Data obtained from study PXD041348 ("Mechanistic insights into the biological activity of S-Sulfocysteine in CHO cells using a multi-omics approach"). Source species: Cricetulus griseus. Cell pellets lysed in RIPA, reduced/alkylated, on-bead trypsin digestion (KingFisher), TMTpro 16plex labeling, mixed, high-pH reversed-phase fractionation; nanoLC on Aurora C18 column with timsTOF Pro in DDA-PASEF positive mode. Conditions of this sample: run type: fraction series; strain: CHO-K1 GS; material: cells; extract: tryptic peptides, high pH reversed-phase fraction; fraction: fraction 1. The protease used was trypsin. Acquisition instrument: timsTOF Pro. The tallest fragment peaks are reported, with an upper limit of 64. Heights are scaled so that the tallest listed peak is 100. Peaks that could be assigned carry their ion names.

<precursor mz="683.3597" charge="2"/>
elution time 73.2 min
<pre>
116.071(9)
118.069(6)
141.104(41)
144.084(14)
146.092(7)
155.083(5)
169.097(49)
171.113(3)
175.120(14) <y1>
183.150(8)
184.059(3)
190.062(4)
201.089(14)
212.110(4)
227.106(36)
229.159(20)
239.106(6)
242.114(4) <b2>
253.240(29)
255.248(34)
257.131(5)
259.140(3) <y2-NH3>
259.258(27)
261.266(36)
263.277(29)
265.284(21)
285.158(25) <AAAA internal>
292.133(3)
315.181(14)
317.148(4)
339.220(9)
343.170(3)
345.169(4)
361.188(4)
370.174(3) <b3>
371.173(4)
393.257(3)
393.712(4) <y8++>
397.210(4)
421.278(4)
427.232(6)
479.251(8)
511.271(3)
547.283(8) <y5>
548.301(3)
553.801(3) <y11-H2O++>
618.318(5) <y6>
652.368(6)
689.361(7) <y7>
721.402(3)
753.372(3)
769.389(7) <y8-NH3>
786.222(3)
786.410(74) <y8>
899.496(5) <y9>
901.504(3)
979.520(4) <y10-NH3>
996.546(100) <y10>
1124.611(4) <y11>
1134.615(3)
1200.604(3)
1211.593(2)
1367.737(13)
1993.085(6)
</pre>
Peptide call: [+42.0106]-AQQPLPAAAAETR - 0.99
Mods: acetylation on the N-terminus
Calculated monoisotopic mass: 1364.7048 Da
Precursor mass error: +0.0 ppm
Backbone bonds with an ion: 8 of 12
Source protein: Dedicator of cytokinesis protein 9 isoform X3 (Dock9, A0A9J7F2H8)